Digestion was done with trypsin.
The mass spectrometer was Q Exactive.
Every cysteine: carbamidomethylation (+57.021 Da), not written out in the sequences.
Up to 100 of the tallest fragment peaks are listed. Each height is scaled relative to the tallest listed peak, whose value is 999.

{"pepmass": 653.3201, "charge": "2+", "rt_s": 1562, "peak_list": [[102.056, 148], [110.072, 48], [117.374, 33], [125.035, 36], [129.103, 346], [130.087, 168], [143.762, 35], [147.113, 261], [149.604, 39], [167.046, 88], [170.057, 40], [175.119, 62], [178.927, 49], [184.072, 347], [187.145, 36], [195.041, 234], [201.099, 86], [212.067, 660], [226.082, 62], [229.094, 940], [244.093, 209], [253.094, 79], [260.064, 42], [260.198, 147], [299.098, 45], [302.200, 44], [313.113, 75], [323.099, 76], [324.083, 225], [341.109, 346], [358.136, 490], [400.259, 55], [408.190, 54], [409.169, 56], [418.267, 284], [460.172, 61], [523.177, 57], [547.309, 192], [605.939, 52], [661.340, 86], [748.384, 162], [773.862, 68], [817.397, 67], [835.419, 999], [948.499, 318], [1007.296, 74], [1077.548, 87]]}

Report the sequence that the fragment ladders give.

Given a precursor m/z of 653.3201 and a charge of 2+, the neutral mass equals 1304.626 Da.

The y ions, taken from the C-terminus, build up from water plus a proton (19.018):
y1 147.113: +128.095 = K
y2 260.198: +113.085 = L/I
y4 418.267: +158.069 = a gap (could be A + S, or G + T, in either order)
y5 547.309: +129.042 = E
y7 748.384: +201.075 = a gap (could be N + S, in either order)
y8 835.419: +87.035 = S
y9 948.499: +113.080 = L/I
y10 1077.548: +129.049 = E
MH+ - last y ion: 228.08 = a gap (could be M + P, or N + N, in either order)

b series, reading in from the N-terminus, initial value a proton (1.007):
b2 229.094: +228.087 = a gap (could be M + P, or N + N, in either order)
b3 358.136: +129.042 = E

That gives [228.087]ELS[201.075]E[158.069]LK; these steps do not settle the rest. L is written for L/I.

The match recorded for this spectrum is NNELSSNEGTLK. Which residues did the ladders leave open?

Gap 228.087 -> NN (228.086)
Gap 201.075 -> SN (201.075)
Gap 158.069 -> GT (158.069)
Total: 1304.621 Da calculated, 1304.626 Da from the precursor.

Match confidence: 99%
Annotated peaks:
imm(E): 102.056
y1-H2O+: 129.103
y1-NH3+: 130.087
y1+: 147.113
a2+: 201.099
b2-NH3+: 212.067
int NE-H2O: 226.082
b2+: 229.094
int NE: 244.093
y2+: 260.198
b3-NH3+: 341.109
b3+: 358.136
y4-H2O+: 400.259
y4+: 418.267
y5+: 547.309
y7+: 748.384
y8-H2O+: 817.397
y8+: 835.419
y9+: 948.499
y10+: 1077.548